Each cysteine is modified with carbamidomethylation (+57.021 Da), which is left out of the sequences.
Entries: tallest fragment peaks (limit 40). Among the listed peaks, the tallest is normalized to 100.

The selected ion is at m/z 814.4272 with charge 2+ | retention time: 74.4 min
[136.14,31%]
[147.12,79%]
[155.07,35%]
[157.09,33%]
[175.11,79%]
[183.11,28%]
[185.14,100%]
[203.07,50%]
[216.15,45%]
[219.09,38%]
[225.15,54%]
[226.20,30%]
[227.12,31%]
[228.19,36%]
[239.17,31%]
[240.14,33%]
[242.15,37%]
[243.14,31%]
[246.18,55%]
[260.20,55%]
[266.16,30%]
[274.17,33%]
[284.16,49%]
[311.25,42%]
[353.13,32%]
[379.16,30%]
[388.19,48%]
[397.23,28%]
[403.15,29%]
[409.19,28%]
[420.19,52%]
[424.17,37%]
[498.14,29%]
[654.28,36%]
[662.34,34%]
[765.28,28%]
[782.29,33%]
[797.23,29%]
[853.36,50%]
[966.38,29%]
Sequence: TTVSHQQALLECLK (confidence 99%)
Mods: only the fixed ones | Theoretical neutral mass: 1626.8399 Da | Error: -0.1 ppm | Cleavages seen: 8 of 13 | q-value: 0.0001 | Protein: Divalent-cation tolerance protein CutA (cutA, P69489) | Protein positions: 68-81 | Organism: Escherichia coli | Precursor neutral mass: 1626.840 Da | Order taken from the database: V3-Q6, L10-E11
Peak labels: b2-H2O 185.14, a2 175.11, y1 147.12, y2 260.20, y3 420.19, b8 853.36, b2 203.07, b3-H2O 284.16, y2-H2O 242.15, y7++ 424.17, b6 654.28, y5 662.34, b7 782.29, a3 274.17, y3-NH3 403.15, b9 966.38, a5 498.14, b7-NH3 765.28

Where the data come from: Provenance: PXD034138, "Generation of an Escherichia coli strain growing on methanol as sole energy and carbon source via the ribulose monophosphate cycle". Species: Escherichia coli. The sample: material: cells. The peptides result from digestion with trypsin. The instrument used was Orbitrap Fusion Lumos. The fragment scans are low resolution (about ±0.5 m/z).